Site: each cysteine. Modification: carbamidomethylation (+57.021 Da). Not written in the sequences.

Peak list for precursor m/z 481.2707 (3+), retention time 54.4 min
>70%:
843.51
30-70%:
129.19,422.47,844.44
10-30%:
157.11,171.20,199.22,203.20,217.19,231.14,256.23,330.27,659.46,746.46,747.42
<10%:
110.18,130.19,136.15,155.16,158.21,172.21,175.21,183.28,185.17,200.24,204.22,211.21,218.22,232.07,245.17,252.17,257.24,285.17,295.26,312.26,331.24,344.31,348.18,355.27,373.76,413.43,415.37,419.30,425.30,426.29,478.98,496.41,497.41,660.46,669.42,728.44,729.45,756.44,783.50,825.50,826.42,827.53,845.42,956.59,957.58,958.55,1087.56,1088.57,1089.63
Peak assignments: 175.21 y1 +R; 312.26 y2 +H; 425.30 y3 +L; 496.41 y4 +A; 659.46 y5 +Y; 330.27 y5^2; 746.46 y6 +S; 843.51 y7 +P; 422.47 y7^2; 956.59 y8 +I; 478.98 y8^2; 1087.56 y9 +M; 157.11 b2 +GV; 256.23 b3 +V; 355.27 b4 +V; 783.50 b8; 825.50 y7-18; 413.43 y7-18^2; 129.19 a2; 136.15 Y immonium; 426.29 y3 M+1; 497.41 y4 M+1; 660.46 y5 M+1; 747.42 y6 M+1; 844.44 y7 M+1; 957.58 y8 M+1; 1088.57 y9 M+1
What it could be:
1. GVVVMIPSYALHR (very strong, 99%)
Mods: none
Elemental formula: C66H108N18O16S
Monoisotopic mass: 1440.7911 Da
Precursor error: -0.6 ppm
Share of listed intensity explained: 71%
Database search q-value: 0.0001
Stretches of unproven order: G1-V2

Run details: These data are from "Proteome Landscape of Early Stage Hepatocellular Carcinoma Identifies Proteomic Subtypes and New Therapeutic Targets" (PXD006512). The biological material was derived from Homo sapiens. Protein cleavage by trypsin. Fragment spectra were generated by HCD and measured on Orbitrap Fusion. Fragments were measured at unit resolution, so match them within 0.5 m/z.